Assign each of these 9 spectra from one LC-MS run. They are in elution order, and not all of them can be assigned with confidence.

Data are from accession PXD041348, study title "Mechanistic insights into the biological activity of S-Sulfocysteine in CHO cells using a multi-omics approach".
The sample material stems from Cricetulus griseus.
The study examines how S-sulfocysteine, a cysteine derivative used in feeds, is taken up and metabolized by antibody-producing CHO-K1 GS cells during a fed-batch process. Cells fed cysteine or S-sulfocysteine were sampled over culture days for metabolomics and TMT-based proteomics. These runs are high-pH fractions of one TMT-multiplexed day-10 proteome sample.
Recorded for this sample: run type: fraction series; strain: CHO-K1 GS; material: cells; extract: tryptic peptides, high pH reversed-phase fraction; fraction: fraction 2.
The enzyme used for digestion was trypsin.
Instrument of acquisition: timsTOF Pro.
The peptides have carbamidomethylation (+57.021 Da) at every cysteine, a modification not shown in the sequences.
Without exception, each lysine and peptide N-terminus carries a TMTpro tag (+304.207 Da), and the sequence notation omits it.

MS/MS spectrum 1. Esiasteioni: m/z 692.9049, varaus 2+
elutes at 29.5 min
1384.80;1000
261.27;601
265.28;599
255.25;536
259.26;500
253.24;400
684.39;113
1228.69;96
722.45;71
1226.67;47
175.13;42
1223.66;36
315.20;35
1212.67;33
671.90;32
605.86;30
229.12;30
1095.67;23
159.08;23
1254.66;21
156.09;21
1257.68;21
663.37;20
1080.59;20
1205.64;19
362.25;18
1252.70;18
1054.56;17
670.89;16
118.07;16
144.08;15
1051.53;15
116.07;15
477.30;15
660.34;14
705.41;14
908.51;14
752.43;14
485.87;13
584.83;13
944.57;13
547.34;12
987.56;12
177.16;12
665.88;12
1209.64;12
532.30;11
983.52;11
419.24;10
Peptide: TAADKDR
Assignment confidence: highly likely
Modified residues: only the fixed ones
Formula: C46[13C]14H103N13[15N]4O19
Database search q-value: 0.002
Observed mass: 1383.795 Da
Order not fixed by the main ion series: T1-A2, D6-R7
Peak identities: 1384.80 precursor, 684.39 precursor-NH3++, 722.45 y3, 1095.67 b5, 663.37 b4, 477.30 b2, 705.41 y3-NH3, 908.51 y5, 419.24 y4++

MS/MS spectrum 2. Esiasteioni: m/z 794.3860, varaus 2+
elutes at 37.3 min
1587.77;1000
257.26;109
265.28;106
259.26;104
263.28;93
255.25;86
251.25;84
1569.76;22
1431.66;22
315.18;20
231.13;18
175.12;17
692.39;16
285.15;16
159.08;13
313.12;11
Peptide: SSAAAAASSASCSR
Assignment confidence: about even
Observed mass: 1586.757 Da
Peak identities: 1587.77 precursor, 175.12 y1, 692.39 b5

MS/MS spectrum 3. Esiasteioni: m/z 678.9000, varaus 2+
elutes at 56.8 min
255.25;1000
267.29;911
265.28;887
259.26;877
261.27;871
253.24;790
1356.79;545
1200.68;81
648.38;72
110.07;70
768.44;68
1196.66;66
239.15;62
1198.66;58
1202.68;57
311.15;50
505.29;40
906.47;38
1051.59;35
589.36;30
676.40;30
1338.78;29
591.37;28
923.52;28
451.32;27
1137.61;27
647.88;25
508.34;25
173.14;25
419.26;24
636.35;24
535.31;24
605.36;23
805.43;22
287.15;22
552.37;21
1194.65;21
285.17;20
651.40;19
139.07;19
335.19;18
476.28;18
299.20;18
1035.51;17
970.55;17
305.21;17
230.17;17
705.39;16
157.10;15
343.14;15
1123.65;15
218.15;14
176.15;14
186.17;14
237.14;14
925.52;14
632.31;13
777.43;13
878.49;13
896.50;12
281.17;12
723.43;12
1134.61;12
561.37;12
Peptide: NGISETK
Assignment confidence: highly likely
Modified residues: only the fixed ones
Formula: C46[13C]14H103N11[15N]4O19
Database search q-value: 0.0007
Observed mass: 1355.785 Da
Order not fixed by the main ion series: none
Peak identities: 1356.79 precursor, 768.44 y4, 906.47 b6, 589.36 b3, 676.40 b4, 451.32 y1, 419.26 b1, 805.43 b5, 552.37 y2, 476.28 b2, 878.49 a6, 561.37 a3

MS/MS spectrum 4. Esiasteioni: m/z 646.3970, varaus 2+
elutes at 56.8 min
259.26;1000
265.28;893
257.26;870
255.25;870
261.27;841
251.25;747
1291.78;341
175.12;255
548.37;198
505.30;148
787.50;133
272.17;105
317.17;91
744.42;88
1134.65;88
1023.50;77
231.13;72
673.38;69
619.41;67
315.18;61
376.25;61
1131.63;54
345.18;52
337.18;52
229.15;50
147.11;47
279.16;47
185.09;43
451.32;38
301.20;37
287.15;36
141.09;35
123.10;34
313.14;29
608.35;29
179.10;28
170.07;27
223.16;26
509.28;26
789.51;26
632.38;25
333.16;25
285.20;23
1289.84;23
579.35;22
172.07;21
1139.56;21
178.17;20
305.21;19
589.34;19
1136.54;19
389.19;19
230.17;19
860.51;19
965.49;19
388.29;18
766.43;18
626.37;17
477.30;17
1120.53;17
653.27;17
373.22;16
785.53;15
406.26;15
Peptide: AEPAAPK
Assignment confidence: highly likely
Modified residues: only the fixed ones
Formula: C46[13C]14H100N10[15N]4O16
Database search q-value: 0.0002
Observed mass: 1290.779 Da
Order not fixed by the main ion series: P3-A4
Peak identities: 1291.78 precursor, 548.37 y2, 505.30 b2, 787.50 y5, 744.42 b5, 673.38 b4, 619.41 y3, 376.25 b1, 451.32 y1, 305.21 cleaved tag, 477.30 a2

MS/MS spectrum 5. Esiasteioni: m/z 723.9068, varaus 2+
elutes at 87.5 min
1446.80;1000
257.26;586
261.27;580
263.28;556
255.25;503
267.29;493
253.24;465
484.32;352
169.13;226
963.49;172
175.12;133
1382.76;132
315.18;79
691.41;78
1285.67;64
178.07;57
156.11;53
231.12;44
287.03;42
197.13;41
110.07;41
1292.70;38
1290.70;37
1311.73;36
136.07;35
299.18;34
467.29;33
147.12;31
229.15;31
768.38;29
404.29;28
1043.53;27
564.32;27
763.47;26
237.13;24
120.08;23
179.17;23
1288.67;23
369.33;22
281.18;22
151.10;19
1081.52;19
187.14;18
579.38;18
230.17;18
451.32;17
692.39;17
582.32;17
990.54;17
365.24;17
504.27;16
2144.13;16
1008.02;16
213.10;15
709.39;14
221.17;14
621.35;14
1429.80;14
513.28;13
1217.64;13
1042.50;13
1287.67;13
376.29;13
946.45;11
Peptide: VCQVGDPVLR
Assignment confidence: highly likely
Modified residues: only the fixed ones
Formula: C56[13C]7H108N16[15N]2O18S
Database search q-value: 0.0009
Observed mass: 1445.799 Da
Order not fixed by the main ion series: V4-D6, P7-L9
Peak identities: 484.32 y4, 963.49 b6, 175.12 y1, 467.29 y4-NH3, 404.29 b1, 1043.53 y9, 564.32 b2, 692.39 b3, 582.32 y5-NH3, 513.28 y9-H2O++, 376.29 a1, 946.45 b6-NH3

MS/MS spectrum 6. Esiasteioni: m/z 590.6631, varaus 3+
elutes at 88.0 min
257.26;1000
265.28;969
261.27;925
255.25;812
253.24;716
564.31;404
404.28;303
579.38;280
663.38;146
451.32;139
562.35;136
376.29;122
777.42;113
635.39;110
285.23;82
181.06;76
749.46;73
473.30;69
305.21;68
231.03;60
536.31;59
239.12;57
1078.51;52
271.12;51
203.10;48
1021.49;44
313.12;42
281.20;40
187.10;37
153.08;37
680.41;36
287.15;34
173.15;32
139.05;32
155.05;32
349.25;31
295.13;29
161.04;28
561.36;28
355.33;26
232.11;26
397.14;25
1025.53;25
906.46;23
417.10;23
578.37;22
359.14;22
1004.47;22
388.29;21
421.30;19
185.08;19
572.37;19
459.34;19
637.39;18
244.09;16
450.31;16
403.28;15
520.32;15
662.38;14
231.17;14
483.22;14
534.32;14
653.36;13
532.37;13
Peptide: VCVNEDGIQK
Assignment confidence: almost certain
Modified residues: only the fixed ones
Formula: C63[13C]14H130N16[15N]4O24S
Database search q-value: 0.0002
Observed mass: 1768.967 Da
Order not fixed by the main ion series: none
Peak identities: 564.31 b2, 404.28 b1, 579.38 y2, 663.38 b3, 451.32 y1, 562.35 y2-NH3, 376.29 a1, 777.42 b4, 635.39 a3, 305.21 cleaved tag, 536.31 a2, 1078.51 b7, 1021.49 b6, 561.36 y2-H2O, 906.46 b5

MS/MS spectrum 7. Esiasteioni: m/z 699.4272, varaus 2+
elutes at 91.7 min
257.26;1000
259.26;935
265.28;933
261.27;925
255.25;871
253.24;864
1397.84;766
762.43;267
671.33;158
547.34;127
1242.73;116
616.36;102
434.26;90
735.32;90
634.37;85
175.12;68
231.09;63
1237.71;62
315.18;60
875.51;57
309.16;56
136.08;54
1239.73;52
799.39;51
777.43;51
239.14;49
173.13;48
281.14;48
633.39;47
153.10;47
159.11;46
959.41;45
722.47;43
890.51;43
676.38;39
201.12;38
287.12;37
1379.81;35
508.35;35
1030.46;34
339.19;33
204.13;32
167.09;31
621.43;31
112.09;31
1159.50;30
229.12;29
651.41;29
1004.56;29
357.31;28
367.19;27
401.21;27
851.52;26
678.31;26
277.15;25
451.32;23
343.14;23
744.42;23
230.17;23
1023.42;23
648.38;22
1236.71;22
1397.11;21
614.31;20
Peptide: ELETLGK
Assignment confidence: highly likely
Modified residues: only the fixed ones
Formula: C50[13C]14H110N10[15N]4O19
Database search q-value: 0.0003
Observed mass: 1396.840 Da
Order not fixed by the main ion series: none
Peak identities: 1397.84 precursor, 547.34 b2, 434.26 b1, 777.43 b4, 722.47 y4, 890.51 b5, 676.38 b3, 508.35 y2, 621.43 y3, 851.52 y5, 451.32 y1, 648.38 a3

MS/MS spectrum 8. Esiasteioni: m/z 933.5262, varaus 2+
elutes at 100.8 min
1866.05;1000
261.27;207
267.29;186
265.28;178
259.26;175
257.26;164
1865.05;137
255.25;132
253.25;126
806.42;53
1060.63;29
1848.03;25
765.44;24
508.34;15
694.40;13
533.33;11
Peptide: LDGTDPVVAADGK
Assignment confidence: highly likely
Modified residues: only the fixed ones
Formula: C69[13C]14H138N16[15N]4O27
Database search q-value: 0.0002
Observed mass: 1865.038 Da
Order not fixed by the main ion series: L1-D2, G3-D5, P6-V8, A10-D11, G12-K13
Peak identities: 1866.05 precursor, 806.42 b5, 1060.63 y8, 765.44 y5, 508.34 y2, 694.40 y4, 533.33 b2

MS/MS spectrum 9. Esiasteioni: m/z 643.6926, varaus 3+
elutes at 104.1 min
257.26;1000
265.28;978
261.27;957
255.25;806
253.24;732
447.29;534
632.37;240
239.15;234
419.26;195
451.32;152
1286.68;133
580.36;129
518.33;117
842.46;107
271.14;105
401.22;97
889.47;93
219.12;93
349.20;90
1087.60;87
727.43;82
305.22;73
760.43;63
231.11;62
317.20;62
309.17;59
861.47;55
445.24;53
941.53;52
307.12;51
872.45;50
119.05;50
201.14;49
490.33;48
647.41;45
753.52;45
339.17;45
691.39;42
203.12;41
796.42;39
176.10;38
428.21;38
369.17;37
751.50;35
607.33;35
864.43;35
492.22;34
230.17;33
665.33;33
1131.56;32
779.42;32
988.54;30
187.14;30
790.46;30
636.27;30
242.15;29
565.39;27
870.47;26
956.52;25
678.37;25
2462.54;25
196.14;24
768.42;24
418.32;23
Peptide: NVNQEVVDFEK
Assignment confidence: almost certain
Modified residues: only the fixed ones
Formula: C73[13C]14H139N17[15N]4O27
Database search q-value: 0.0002
Observed mass: 1928.056 Da
Order not fixed by the main ion series: none
Peak identities: 632.37 b3, 419.26 b1, 451.32 y1, 580.36 y2, 518.33 b2, 842.46 y4, 889.47 b5, 1087.60 b7, 727.43 y3, 305.22 cleaved tag, 760.43 b4, 861.47 a5, 941.53 y5, 872.45 b5-NH3, 490.33 a2, 988.54 b6